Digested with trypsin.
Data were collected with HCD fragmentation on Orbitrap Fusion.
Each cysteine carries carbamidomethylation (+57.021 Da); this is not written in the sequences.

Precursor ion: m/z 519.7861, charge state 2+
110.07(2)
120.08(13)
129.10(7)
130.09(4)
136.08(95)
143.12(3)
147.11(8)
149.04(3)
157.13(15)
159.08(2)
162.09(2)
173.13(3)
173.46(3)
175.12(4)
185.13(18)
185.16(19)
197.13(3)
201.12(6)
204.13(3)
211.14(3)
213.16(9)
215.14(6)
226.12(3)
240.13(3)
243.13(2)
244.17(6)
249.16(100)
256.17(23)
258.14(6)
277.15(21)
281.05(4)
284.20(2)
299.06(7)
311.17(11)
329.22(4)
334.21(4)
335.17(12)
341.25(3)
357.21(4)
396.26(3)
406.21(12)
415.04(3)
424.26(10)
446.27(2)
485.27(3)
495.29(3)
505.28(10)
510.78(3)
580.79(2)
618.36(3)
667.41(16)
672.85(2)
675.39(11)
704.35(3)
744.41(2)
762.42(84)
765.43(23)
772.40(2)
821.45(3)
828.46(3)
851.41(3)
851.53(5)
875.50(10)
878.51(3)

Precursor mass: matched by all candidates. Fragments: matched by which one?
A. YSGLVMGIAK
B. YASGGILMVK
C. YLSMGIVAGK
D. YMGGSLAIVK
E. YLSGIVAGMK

(E)

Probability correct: 0.99
Labelled peaks: 129.10 -> y1-H2O, 130.09 -> y1-NH3, 136.08 -> immonium Y, 147.11 -> y1, 173.13 -> int. LS-CO, 185.16 -> int. IV-CO, 201.12 -> int. LS, 213.16 -> int. IV, 240.13 -> int. LSG-H2O, 249.16 -> a2, 258.14 -> int. LSG, 277.15 -> b2, 284.20 -> int. IVA, 335.17 -> y3, 357.21 -> int. SGIV, 406.21 -> y4, 505.28 -> y5, 510.78 -> precursor-H2O^2+, 618.36 -> y6, 675.39 -> y7, 744.41 -> y8-H2O, 762.42 -> y8, 875.50 -> y9